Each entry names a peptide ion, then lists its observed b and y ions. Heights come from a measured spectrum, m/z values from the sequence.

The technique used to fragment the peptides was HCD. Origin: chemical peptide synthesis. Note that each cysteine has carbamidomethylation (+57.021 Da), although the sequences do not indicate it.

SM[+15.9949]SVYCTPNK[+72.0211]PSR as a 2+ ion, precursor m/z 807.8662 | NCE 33
-----
	175.119  152 (y1)
	235.075  597 (b2)
	262.151  20 (y2)
	322.107  382 (b3)
	359.204  527 (y3)
	421.175  110 (b4)
	559.320  62 (y4)
	584.238  35 (b5)
	673.363  33 (y5)
	770.416  1000 (y6)
	871.463  484 (y7)
-----

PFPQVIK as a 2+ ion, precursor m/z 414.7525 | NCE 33
-----
	147.113  318 (y1)
	244.166  34 (y4 2+)
	245.128  282 (b2)
	260.197  156 (y2)
	292.692  81 (y5 2+)
	342.181  17 (b3)
	359.265  291 (y3)
	470.240  95 (b4)
	487.324  93 (y4)
	569.308  45 (b5)
	584.377  1000 (y5)
	731.445  166 (y6)
-----

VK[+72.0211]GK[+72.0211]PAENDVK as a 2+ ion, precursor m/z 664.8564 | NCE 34
-----
	147.113  121 (y1)
	246.181  79 (y2)
	300.192  337 (b2)
	357.213  139 (b3)
	361.208  22 (y3)
	386.695  9 (y7 2+)
	475.251  84 (y4)
	486.753  22 (y8 2+)
	557.329  61 (b4)
	604.294  53 (y5)
	615.322  56 (y10 2+)
	675.331  40 (y6)
	772.384  1000 (y7)
	972.500  64 (y8)
	1029.521  578 (y9)
	1229.637  22 (y10)
-----

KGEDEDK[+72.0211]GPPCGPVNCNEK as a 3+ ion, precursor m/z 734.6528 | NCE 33
-----
	147.113  69 (y1)
	186.124  12 (b2)
	276.155  56 (y2)
	315.166  53 (b3)
	390.198  73 (y3)
	430.193  96 (b4)
	437.693  40 (b7 2+)
	459.211  113 (y8 2+)
	466.204  135 (b8 2+)
	514.730  267 (b9 2+)
	559.236  72 (b5)
	563.257  36 (b10 2+)
	664.790  9 (y12 2+)
	671.783  15 (b12 2+)
	674.263  129 (b6)
	763.340  10 (y6)
	874.379  145 (b7)
	917.415  359 (y8)
	931.400  1000 (b8)
	1028.453  50 (b9)
	1342.558  47 (b12)
-----

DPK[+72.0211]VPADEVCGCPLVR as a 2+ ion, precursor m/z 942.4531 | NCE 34
-----
	175.119  127 (y1)
	213.087  23 (b2)
	413.203  1000 (b3)
	484.324  41 (y4)
	512.271  144 (b4)
	1204.545  57 (y10)
-----

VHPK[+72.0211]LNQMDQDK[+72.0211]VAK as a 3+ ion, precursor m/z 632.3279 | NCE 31
-----
	147.113  56 (y1)
	218.150  33 (y2)
	237.135  63 (b2)
	267.655  10 (b4 2+)
	317.218  20 (y3)
	324.197  5 (b5 2+)
	334.187  1 (b3)
	380.714  2 (y6 2+)
	381.219  26 (b6 2+)
	438.227  1 (y7 2+)
	445.248  31 (b7 2+)
	503.747  5 (y8 2+)
	510.768  2 (b8 2+)
	517.334  15 (y4)
	534.303  34 (b4)
	567.777  1 (y9 2+)
	624.798  1 (y10 2+)
	632.361  1000 (y5)
	647.388  28 (b5)
	681.340  1 (y11 2+)
	689.825  1 (b11 2+)
	760.420  34 (y6)
	761.430  21 (b6)
	789.883  3 (b12 2+)
	829.925  6 (y13 2+)
	875.447  70 (y7)
	889.489  29 (b7)
	1006.487  26 (y8)
	1020.530  5 (b8)
	1134.546  1 (y9)
	1135.556  2 (b9)
	1248.589  1 (y10)
	1263.615  1 (b10)
	1361.673  3 (y11)
	1378.642  1 (b11)
-----

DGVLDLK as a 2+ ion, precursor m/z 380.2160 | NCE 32
-----
	147.113  636 (y1)
	173.056  193 (b2)
	244.658  20 (y4 2+)
	260.197  917 (y2)
	272.124  166 (b3)
	294.192  23 (y5 2+)
	375.224  290 (y3)
	385.208  19 (b4)
	488.308  1000 (y4)
	500.235  22 (b5)
	587.376  172 (y5)
	644.398  85 (y6)
-----

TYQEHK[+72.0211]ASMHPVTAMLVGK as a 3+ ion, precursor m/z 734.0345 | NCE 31
-----
	147.113  693 (y1)
	204.134  1000 (y2)
	265.118  137 (b2)
	303.203  368 (y3)
	393.177  133 (b3)
	416.287  71 (y4)
	430.201  21 (b6 2+)
	458.270  129 (y9 2+)
	465.719  52 (b7 2+)
	509.235  135 (b8 2+)
	526.800  109 (y10 2+)
	547.327  40 (y5)
	574.756  36 (b9 2+)
	618.364  48 (y6)
	635.836  44 (y12 2+)
	643.285  241 (b10 2+)
	659.278  149 (b5)
	691.812  69 (b11 2+)
	719.412  387 (y7)
	741.346  92 (b12 2+)
	771.413  168 (y14 2+)
	791.870  25 (b13 2+)
	818.480  117 (y8)
	827.388  171 (b14 2+)
	839.942  365 (y15 2+)
	859.394  142 (b6)
	892.908  653 (b15 2+)
	904.463  245 (y16 2+)
	915.533  968 (y9)
	930.432  215 (b7)
	949.450  192 (b16 2+)
	968.493  90 (y17 2+)
	998.985  36 (b17 2+)
	1017.464  162 (b8)
	1027.495  8 (b18 2+)
	1050.024  35 (y18 2+)
	1052.592  12 (y10)
	1148.504  215 (b9)
	1183.633  8 (y11)
	1285.563  148 (b10)
	1341.702  20 (y13)
	1784.809  20 (b15)
-----

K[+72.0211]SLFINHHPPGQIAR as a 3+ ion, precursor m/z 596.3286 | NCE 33
-----
	175.119  224 (y1)
	201.123  109 (b3 2+)
	288.155  87 (b2)
	321.190  71 (y6 2+)
	369.716  230 (y7 2+)
	401.239  141 (b3)
	438.246  40 (y8 2+)
	506.775  62 (y9 2+)
	563.797  32 (y10 2+)
	620.339  86 (y11 2+)
	641.373  229 (y6)
	693.873  73 (y12 2+)
	738.426  1000 (y7)
	750.415  85 (y13 2+)
	793.931  104 (y14 2+)
	875.485  166 (y8)
-----

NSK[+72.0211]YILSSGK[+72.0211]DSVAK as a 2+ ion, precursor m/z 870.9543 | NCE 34
-----
	147.113  234 (y1)
	218.150  195 (y2)
	317.218  121 (y3)
	402.198  1000 (b3)
	404.250  164 (y4)
	519.277  111 (y5)
	565.262  194 (b4)
	678.346  127 (b5)
	719.393  78 (y6)
	762.383  108 (b13 2+)
	776.415  203 (y7)
	863.447  229 (y8)
	950.479  740 (y9)
	1063.563  771 (y10)
	1176.647  424 (y11)
	1339.710  393 (y12)
-----

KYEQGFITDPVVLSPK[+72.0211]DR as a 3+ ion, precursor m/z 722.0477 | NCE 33
-----
	175.119  364 (y1)
	290.146  32 (y2)
	294.161  189 (y4 2+)
	337.677  29 (y5 2+)
	377.182  28 (b6 2+)
	421.208  33 (b3)
	433.724  16 (b7 2+)
	484.248  20 (b8 2+)
	490.262  39 (y3)
	541.761  47 (b9 2+)
	541.814  39 (y9 2+)
	549.267  29 (b4)
	587.315  721 (y4)
	590.288  110 (b10 2+)
	606.288  52 (b5)
	674.347  1000 (y5)
	753.357  290 (b6)
	787.431  977 (y6)
	866.441  189 (b7)
	886.499  786 (y7)
	967.488  70 (b8)
	985.568  117 (y8)
	1082.515  626 (b9)
	1082.620  164 (y9)
	1179.568  42 (b10)
	1197.647  23 (y10)
	1278.636  298 (b11)
	1377.705  70 (b12)
-----

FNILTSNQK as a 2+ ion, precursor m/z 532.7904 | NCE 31
-----
	147.113  676 (y1)
	262.119  1000 (b2)
	275.171  902 (y2)
	345.693  9 (y6 2+)
	375.203  204 (b3)
	389.214  64 (y3)
	476.246  158 (y4)
	488.287  24 (b4)
	577.294  536 (y5)
	690.378  615 (y6)
	803.462  389 (y7)
	917.505  42 (y8)
-----

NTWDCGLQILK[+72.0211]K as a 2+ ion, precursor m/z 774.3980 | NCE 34
-----
	147.113  611 (y1)
	216.098  555 (b2)
	347.229  1000 (y2)
	402.177  101 (b3)
	460.313  662 (y3)
	573.397  372 (y4)
	666.853  71 (y10 2+)
	701.456  259 (y5)
	814.540  121 (y6)
	871.561  351 (y7)
-----

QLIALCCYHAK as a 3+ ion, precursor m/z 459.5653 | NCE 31
-----
	147.113  851 (y1)
	178.108  87 (y3 2+)
	218.150  416 (y2)
	242.150  184 (b2)
	259.640  37 (y4 2+)
	339.655  27 (y5 2+)
	355.209  510 (y3)
	419.670  727 (y6 2+)
	426.271  73 (b4)
	476.212  642 (y7 2+)
	511.731  526 (y8 2+)
	518.272  444 (y4)
	568.273  93 (y9 2+)
	580.273  25 (b9 2+)
	678.303  926 (y5)
	699.386  54 (b6)
	838.333  1000 (y6)
	951.418  374 (y7)
	1022.455  99 (y8)
-----